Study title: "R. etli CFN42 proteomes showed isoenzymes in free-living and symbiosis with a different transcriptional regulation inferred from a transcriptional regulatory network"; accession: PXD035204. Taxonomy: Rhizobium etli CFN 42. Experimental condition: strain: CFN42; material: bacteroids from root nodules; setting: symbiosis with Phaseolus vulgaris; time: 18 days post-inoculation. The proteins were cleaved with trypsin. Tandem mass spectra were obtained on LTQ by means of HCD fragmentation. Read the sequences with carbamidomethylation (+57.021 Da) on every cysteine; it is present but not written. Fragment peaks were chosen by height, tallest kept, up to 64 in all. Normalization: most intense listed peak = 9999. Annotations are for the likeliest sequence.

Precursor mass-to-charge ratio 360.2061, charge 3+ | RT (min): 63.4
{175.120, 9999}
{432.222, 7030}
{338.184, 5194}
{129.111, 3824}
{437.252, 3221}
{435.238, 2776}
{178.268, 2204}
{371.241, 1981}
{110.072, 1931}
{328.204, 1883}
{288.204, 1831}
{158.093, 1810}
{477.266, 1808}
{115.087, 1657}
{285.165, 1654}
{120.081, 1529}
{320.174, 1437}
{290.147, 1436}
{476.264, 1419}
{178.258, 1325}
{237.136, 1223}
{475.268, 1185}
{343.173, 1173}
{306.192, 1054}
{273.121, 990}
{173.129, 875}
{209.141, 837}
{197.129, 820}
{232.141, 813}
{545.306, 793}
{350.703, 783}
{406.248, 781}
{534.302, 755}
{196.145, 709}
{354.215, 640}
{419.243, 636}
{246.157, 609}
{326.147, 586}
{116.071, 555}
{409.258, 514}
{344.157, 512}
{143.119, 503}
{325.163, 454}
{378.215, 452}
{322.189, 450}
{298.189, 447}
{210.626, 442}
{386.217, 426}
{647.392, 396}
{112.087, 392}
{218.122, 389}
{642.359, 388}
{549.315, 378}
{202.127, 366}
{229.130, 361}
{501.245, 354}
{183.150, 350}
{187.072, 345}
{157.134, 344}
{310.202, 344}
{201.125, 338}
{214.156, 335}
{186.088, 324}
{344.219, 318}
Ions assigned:
175.120  y1
290.147  y2
432.222  y4
545.306  y5
642.359  y6
201.125  b2
338.184  b3
437.252  b4
534.302  b5
647.392  b6
158.093  y1-NH3
273.121  y2-NH3
343.173  y3-H2O
344.157  y3-NH3
320.174  b3-H2O
419.243  b4-H2O
173.129  a2
409.258  a4
187.072  int. AD
197.129  int. VP
209.141  int. HV-CO
237.136  int. HV
110.072  imm H
112.087  imm R-NH3
Sequence: SIHVPLAADR (prob. 0.99)
PTMs: none
Error: +3.1 ppm
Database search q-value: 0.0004
Source protein: ATP-binding protein (RHE_CH03892, Q2K3E8)
Species: Rhizobium etli
Neutral mass: 1077.596 Da
Residues the ladder does not order: S1-I2